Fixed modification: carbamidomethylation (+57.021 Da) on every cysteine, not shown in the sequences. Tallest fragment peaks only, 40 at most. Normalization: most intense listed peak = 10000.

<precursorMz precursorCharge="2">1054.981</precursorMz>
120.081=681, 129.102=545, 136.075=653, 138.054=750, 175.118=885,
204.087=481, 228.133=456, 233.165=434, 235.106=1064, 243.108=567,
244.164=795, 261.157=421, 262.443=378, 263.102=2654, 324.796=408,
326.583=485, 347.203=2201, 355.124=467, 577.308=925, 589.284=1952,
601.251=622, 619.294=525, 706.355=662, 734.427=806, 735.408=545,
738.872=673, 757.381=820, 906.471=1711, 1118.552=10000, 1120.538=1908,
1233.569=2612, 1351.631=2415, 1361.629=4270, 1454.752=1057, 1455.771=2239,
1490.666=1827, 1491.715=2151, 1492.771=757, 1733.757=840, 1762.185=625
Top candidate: DFLNQEGADPDSIEMVATR selected as M+1
Assignment confidence: probable, 85%
Runners-up: anything else, outside chance, 15%
PTMs: none; Explained intensity: 59%; From protein: Laminin subunit beta-2 (LAMB2, P55268); Residues: 1521-1539; Protein's organism: Homo sapiens; Stretches of unproven order: D1-F2, L3-Q5, G7-A8, P10-D11, S12-I13, M15-V16, A17-T18
Ions assigned: y(10) = 1118.55 | y(13) = 1361.63 | b(2) = 263.10 | y(11) = 1233.57 | y(3) = 347.20 | y(14) = 1490.67 | y(8) = 906.47 | a(2) = 235.11 | y(5) = 577.31 | y(1) = 175.12 | F immonium = 120.08 | y(6) = 706.36 | b(5)-NH3 = 601.25 | internal NQ = 243.11 | internal LN = 228.13 | internal FL-CO = 233.17 | internal FL = 261.16

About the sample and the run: The sample was obtained from Homo sapiens. The study compares the secreted proteins (secretome) of parental MDA-MB-231 breast cancer cells and a bone-tropic subclone (1833). Both were grown under normoxia or hypoxia for 24 h. Conditioned media were analysed by label-free proteomics (two repeats) and by SILAC with standard and reverse labelling (two repeats). The sample: material: conditioned medium (secretome); treatment: normoxia (21% oxygen); time: 24 h; medium: serum-free DMEM; method: SILAC (heavy R10/K8 and light R0/K0, mixed 1:1); silac mix: bone tropic heavy, parental light. Peptides were generated by digestion with trypsin. These are HCD spectra.